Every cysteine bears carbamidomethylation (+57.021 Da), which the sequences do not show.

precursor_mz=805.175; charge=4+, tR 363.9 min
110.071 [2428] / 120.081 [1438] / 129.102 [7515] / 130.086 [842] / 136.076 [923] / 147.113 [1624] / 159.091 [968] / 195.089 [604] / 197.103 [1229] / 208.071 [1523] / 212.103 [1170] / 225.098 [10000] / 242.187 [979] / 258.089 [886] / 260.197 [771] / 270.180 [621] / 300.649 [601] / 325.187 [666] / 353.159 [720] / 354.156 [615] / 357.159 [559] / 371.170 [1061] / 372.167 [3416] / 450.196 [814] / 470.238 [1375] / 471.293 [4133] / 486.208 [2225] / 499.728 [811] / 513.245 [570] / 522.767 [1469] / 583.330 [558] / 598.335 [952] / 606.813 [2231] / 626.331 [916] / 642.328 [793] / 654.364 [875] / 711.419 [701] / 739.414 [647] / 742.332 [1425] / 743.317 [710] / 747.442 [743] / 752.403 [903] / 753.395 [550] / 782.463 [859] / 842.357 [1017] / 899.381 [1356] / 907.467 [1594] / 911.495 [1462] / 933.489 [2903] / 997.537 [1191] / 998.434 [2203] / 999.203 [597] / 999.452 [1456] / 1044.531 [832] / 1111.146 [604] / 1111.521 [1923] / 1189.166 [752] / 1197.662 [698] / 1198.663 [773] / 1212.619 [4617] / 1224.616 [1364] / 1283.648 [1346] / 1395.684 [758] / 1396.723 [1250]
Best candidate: SHFNPCVGVLIKPSWVLAPAHCYLPNLK
Estimated probability: 99%
Could also be: -
Chemical formula: C150H229N39O36S2 | Calculated monoisotopic mass: 3216.6729 Da | Order taken from the database: S1-H2, P5-V7, P13-V16, P19-A20, Y23-L24, P25-N26
Ions assigned:
mz,ion
225.098,b2
129.102,y1-H2O
1212.619,y10
471.293,y4
372.167,b3
933.489,y16^2
110.071,Imm-H
606.813,y10^2
486.208,b4
1111.521,b10
147.113,y1
907.467,y7
522.767,y8^2
120.081,Imm-F
742.332,int(PAHCYL)
470.238,int(PSWV)
1224.616,b11
899.381,b8
1283.648,y11
1396.723,y12
197.103,a2
997.537,y17^2
212.103,int(NP)
371.170,int(PSW)
842.357,b7
242.187,y2-H2O
159.091,Imm-W
136.076,Imm-Y
626.331,int(PCVGVL)
258.089,int(PC)
654.364,int(PSWVLA)
130.086,y1-NH3
1044.531,y8
450.196,b8^2
499.728,b9^2
642.328,y11^2
260.197,y2
747.442,y6
353.159,int(PSW-H2O)
325.187,int(LPN)
270.180,int(GVL)
354.156,b3-H2O
513.245,int(PCVGV)
357.159,int(PCV)

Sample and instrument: Sample organism: Homo sapiens. Sample conditions: material: ejaculated spermatozoa. enzyme=trypsin. These are HCD spectra.